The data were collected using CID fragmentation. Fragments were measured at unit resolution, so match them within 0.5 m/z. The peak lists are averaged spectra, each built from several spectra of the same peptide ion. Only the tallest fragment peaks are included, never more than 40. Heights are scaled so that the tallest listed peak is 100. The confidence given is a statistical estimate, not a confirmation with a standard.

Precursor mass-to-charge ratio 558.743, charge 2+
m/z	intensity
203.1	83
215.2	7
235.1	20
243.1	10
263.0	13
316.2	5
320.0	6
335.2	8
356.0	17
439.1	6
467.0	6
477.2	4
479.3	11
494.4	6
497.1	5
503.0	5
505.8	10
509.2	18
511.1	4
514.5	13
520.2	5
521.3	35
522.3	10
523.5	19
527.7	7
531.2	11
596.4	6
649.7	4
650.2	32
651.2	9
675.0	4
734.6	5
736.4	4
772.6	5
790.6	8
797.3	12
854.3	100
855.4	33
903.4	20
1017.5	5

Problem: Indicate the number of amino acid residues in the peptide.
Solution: A total of 9 residues.

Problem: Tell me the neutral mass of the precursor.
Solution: 1115.471 Da, i.e. (m/z − 1.00728) × 2.

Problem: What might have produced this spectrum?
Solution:
1. VYGFEGEC(+57.02)R: 0.99

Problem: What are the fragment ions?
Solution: y7 (854.3), y4 (521.3), y7 isotope (855.4), y5 (650.2), a2 (235.1), y8^2 (509.2), b2 (263.0), y6 (797.3), y4 isotope (522.3), y5 isotope (651.2), y2 (335.2), b3 (320.0), b4 (467.0), a4 (439.1), b5 (596.4), y8 (1017.5)

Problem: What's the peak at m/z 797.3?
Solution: m/z 797.3: y6, the last 6 residues (FEGECR), charge 1+.